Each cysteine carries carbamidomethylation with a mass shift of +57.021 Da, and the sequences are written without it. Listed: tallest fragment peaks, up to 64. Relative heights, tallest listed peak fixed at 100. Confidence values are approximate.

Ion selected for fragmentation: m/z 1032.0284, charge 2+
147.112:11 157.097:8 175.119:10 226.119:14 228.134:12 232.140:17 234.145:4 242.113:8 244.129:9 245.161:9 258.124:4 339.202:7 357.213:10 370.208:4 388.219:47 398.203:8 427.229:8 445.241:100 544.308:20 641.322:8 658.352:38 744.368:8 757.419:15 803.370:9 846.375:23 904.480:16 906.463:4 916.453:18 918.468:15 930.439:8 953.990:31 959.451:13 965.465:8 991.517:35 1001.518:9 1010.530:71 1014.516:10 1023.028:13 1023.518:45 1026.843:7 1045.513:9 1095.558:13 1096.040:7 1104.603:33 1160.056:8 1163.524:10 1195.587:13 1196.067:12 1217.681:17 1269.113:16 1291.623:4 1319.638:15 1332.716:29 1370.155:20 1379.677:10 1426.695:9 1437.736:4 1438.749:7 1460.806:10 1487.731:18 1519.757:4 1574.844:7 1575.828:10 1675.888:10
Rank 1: [Carbamyl]-LACTNKDILSFVNVGPGSK (confidence 85%); alternatively another sequence or form (confidence 15%)
Modifications: carbamylation on the N-terminus
Theoretical neutral mass: 2062.0517 Da
Explained intensity: 60%
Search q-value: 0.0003
Species: Nematostella vectensis
Order not fixed by the main ion series: P16-G17
Interpreted peaks: y(1) 147.112, b(1) 157.097, b(2) 228.134, y(2) 234.145, internal PGS 242.113, internal KD 244.129, internal KDI 357.213, y(4)-H2O 370.208, y(4) 388.219, y(5)-H2O 427.229, y(5) 445.241, y(6) 544.308, y(7)-NH3 641.322, y(7) 658.352, y(8) 757.419, b(7) 846.375, y(9) 904.480, b(17)-H2O 2+ 906.463, y(17) 2+ 918.468, y(18) 2+ 953.990, b(8) 959.451, y(10) 991.517, precursor-H2O 2+ 1023.028, precursor-NH3 2+ 1023.518, y(11) 1104.603, y(12) 1217.681, y(13) 1332.716, y(14) 1460.806, b(13) 1519.757, y(15) 1574.844, y(16) 1675.888

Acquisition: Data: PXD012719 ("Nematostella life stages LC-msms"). The sample was obtained from Nematostella vectensis. The protein sample was treated with trypsin for digestion. MS/MS on Q Exactive, fragmentation by HCD.